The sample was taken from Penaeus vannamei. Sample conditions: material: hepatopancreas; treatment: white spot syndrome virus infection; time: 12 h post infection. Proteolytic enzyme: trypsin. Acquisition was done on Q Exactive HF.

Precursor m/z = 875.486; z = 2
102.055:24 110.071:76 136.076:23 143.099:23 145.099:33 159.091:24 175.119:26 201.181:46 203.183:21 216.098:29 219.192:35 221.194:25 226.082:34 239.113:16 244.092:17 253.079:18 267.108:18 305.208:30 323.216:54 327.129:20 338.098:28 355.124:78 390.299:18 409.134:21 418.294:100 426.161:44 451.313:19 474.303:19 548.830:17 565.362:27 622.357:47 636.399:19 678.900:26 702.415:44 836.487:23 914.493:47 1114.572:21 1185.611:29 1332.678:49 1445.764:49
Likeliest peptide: [iTRAQ8plex]-LFAAEPDVEVLSR (confidence 99%)
Modifications: an iTRAQ 8-plex tag on the N-terminus
Formula: C72[13C]7H128N19[15N]O24
Calculated monoisotopic mass: 1748.9616 Da
Cleavages seen: 7 of 12
Protein's organism: Penaeus vannamei
Measured neutral mass: 1748.957 Da
Order not fixed by the main ion series: A4-E5, P6-D7, V8-E9, V10-S12
Fragment annotation: 418.294 b1; 1332.678 y12; 914.493 y8; 702.415 y6; 1185.611 y11; 565.362 b2; 175.119 y1; 102.055 E immonium; 836.487 b5; 1114.572 y10; 636.399 b3; 474.303 y4; 390.299 a1